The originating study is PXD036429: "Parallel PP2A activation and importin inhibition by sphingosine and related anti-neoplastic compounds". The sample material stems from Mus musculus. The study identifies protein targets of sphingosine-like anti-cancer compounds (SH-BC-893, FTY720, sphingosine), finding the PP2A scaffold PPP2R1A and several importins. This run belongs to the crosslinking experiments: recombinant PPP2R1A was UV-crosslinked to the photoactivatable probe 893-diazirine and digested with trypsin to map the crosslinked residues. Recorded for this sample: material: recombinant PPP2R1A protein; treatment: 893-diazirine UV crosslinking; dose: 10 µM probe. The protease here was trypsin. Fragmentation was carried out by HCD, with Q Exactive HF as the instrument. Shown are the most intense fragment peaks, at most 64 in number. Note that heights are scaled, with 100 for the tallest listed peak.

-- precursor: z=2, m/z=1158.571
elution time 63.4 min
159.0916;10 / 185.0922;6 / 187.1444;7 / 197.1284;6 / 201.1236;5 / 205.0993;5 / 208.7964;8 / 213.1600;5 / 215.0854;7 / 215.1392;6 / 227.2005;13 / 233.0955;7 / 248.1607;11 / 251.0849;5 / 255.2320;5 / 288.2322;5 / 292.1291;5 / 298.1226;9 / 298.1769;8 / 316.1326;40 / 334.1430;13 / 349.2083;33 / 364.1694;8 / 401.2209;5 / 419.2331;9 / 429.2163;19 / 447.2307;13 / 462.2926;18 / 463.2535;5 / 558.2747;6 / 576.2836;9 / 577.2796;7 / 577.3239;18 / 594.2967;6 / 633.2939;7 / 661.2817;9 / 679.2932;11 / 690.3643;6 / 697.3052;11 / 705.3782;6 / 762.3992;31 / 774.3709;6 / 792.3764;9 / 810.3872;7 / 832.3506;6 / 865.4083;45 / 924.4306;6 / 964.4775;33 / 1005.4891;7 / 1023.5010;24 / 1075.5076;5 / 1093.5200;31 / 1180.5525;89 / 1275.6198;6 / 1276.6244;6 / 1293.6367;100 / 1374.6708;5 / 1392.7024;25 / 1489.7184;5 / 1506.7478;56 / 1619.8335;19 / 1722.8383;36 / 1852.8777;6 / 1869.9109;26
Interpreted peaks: 187.1444: internal-TL-28, 197.1284: internal-TL-18, 201.1236: internal-LS, 205.0993: a2, 213.1600: internal-VL, 215.0854: b2-18, 215.1392: internal-TL, 233.0955: b2, 248.1607: y2, 251.0849: internal-FC, 316.1326: b3-18, 334.1430: b3, 349.2083: y3, 364.1694: internal-LFC, 419.2331: a4, 429.2163: b4-18, 447.2307: b4, 462.2926: y4, 463.2535: internal-TTLF, 576.2836: b5-18, 577.3239: y5, 594.2967: b5, 679.2932: b6-18, 697.3052: b6, 705.3782: y6, 762.3992: y7, 792.3764: b7-18, 810.3872: b7, 865.4083: y8, 924.4306: b8, 964.4775: y9, 1005.4891: b9-18, 1023.5010: b9, 1075.5076: y10-18, 1093.5200: y10, 1180.5525: y11, 1275.6198: y12-18, 1276.6244: y12-18 13C, 1293.6367: y12, 1392.7024: y13, 1489.7184: y14-17, 1506.7478: y14, 1619.8335: y15, 1722.8383: y16, 1852.8777: y17-17, 1869.9109: y17
Leading candidate: MTTLFCINVLSEVCGQDITTK - very strong
PTMs: none | Theoretical neutral mass: 2315.1211 Da | Share of listed intensity explained: 87% | Bonds covered: 18 of 20 | From protein: Serine/threonine-protein phosphatase 2A 65 kDa regulatory subunit A alpha isoform (Ppp2r1a, Q76MZ3) | Position in protein: 499-519 | Species: Mus musculus | Precursor neutral mass: 2315.127 Da | Residues the ladder does not order: M1-T2, T20-K21